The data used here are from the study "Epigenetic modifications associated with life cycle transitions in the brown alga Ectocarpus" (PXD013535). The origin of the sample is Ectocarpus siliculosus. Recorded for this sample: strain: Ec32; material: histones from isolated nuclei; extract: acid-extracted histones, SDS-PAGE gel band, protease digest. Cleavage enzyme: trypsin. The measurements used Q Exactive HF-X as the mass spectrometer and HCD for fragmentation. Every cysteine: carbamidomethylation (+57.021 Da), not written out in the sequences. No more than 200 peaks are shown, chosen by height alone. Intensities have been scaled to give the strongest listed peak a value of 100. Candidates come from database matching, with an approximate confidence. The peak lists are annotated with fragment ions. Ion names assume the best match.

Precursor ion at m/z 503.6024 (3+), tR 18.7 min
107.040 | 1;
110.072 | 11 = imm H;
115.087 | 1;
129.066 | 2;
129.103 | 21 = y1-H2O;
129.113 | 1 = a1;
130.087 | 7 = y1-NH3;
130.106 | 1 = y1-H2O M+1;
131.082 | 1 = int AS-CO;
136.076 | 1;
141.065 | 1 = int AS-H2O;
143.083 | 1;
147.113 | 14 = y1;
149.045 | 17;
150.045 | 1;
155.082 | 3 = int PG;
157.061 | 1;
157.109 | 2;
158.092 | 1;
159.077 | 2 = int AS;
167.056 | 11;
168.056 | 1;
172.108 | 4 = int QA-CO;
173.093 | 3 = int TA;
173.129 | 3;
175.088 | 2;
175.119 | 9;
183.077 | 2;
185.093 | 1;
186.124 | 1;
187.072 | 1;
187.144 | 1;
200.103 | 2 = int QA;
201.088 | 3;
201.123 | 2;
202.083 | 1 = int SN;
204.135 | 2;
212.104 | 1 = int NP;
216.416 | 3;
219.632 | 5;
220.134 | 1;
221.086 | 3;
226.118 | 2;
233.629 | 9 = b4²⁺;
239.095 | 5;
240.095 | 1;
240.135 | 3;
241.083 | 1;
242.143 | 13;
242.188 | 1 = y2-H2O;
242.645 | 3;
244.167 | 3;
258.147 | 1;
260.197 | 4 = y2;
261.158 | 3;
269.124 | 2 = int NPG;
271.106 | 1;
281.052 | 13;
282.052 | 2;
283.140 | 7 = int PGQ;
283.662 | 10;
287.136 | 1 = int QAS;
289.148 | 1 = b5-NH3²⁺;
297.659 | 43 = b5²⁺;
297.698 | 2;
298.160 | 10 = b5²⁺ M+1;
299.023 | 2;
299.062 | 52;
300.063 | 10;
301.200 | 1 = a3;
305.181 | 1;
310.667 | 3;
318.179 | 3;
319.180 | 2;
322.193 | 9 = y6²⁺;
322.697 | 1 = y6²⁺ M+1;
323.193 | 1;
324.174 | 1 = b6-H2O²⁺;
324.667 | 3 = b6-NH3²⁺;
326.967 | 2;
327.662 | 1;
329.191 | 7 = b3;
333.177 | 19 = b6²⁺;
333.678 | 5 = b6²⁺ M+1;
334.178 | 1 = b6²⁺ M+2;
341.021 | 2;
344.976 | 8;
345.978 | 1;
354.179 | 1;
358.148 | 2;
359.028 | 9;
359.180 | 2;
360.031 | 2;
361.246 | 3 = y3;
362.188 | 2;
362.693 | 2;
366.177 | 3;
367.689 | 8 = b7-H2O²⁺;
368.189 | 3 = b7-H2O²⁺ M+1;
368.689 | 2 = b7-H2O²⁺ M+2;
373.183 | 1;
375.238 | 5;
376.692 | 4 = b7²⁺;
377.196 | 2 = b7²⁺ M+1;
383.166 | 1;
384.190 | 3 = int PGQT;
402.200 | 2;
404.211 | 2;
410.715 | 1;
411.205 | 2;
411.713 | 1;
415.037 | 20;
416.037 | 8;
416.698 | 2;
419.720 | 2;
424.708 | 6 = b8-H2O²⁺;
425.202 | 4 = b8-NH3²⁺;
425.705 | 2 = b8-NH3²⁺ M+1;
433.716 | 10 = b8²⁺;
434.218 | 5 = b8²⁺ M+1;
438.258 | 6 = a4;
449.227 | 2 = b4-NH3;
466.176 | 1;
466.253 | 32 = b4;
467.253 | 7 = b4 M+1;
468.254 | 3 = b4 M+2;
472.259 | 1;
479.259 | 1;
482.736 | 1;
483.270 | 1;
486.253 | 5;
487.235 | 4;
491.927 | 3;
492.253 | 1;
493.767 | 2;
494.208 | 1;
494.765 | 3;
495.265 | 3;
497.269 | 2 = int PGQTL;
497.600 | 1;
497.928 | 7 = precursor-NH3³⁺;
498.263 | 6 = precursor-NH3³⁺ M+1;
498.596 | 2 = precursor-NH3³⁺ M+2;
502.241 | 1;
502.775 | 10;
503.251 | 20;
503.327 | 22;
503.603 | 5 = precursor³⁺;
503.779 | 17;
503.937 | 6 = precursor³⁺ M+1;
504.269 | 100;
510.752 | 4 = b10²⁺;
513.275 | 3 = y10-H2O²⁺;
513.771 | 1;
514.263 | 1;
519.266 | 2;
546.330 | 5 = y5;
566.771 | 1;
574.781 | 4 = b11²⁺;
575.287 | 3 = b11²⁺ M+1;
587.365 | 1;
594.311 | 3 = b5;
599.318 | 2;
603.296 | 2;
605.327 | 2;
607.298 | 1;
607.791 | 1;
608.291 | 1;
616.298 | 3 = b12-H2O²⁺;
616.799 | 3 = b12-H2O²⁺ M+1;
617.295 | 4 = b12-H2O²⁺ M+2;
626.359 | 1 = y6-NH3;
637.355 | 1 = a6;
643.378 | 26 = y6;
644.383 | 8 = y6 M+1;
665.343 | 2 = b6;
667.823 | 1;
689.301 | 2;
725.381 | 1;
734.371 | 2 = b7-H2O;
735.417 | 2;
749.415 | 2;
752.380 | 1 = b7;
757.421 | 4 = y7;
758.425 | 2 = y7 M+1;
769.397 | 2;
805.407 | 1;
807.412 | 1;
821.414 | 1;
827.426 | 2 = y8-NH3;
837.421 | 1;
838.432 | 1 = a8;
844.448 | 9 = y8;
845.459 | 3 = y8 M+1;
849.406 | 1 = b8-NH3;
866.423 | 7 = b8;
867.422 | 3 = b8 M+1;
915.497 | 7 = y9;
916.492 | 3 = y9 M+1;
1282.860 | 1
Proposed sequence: RTAHQASNPGQTLK (prob. 0.99)
Modified residues: none
Elemental formula: C62H105N23O21
Calculated monoisotopic mass: 1507.7855 Da
Error: -0.1 ppm
Explained intensity: 46%
Backbone bonds with an ion: 11 of 13
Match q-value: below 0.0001
Protein's organism: Ectocarpus siliculosus
Observed mass: 1507.785 Da
Residues whose order the peaks leave open: R1-A3